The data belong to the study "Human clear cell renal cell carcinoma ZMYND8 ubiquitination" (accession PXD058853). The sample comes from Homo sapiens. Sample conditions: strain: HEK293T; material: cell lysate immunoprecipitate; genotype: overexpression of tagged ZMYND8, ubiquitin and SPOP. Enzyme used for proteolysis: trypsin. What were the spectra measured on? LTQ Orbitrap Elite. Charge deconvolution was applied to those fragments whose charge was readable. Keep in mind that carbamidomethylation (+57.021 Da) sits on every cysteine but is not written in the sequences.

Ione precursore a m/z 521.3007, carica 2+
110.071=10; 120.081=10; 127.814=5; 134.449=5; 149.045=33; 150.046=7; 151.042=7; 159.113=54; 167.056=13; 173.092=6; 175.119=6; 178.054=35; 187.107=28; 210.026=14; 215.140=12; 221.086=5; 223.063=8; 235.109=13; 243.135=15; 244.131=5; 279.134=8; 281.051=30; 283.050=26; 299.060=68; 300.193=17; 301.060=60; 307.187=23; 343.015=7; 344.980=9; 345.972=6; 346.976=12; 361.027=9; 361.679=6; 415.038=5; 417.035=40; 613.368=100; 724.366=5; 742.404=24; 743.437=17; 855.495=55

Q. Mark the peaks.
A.
159.11 a2
175.12 y1
187.11 b2
300.19 b3
307.19 y5++
613.37 y5
742.40 y6
855.50 y7

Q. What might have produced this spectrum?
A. SVLEPVLER - fairly high

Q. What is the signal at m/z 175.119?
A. The peak at m/z 175.119 is y1: the last residue (R), charge 1+.

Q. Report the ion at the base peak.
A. You are looking at y5 at m/z 613.368, which corresponds to the last 5 residues (PVLER), charge 1+.

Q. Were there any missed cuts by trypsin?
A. No missed cleavages.

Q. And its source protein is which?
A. Elongin-A (ELOA, Q14241), residues 575 to 583.